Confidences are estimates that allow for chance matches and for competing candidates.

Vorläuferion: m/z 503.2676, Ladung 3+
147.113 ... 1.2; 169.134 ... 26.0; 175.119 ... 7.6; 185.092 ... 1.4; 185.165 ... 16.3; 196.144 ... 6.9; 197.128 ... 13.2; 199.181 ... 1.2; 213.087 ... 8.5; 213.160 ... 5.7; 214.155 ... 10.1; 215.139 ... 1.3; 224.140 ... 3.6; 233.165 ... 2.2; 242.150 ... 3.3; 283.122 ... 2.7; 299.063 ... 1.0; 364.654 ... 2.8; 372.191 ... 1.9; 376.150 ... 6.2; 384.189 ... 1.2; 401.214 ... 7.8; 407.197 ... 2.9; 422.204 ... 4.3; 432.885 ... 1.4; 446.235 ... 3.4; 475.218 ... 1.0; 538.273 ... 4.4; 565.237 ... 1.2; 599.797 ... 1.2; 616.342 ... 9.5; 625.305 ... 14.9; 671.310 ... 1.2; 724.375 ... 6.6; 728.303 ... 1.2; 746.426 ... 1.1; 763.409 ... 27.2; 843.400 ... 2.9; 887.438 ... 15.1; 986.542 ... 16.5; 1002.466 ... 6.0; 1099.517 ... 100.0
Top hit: VLPVPDYVSHPER
Reliability: high, 99%
Modifications: none | Molecular formula: C69H106N18O20 | Precursor error: -1.4 ppm | Intensity explained: 69% | Bonds covered: 10 of 12 | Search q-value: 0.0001 | Neutral mass: 1506.781 Da | Order taken from the database: V1-L2, P11-E12
Fragment ions: 169.134 internal PV-CO | 175.119 y1 | 185.092 internal PD-CO | 185.165 a2 | 197.128 internal PV | 213.087 internal PD | 213.160 b2 | 376.150 internal PDY | 384.189 y3-NH3 | 401.214 y3 | 475.218 internal VPDY | 538.273 y4 | 599.797 y10^2 | 625.305 y5 | 724.375 y6 | 887.438 y7 | 1002.466 y8 | 1099.517 y9

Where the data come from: The sample was prepared from Mus musculus. Experimental condition: material: RNA pull-down eluate from differentiated neuronal cell lysate; extract: desthiobiotinylated RNA affinity purification. The proteins underwent trypsin digestion. Run on Q Exactive HF. Fragment m/z values are singly charged equivalents where a charge could be assigned, and as recorded otherwise.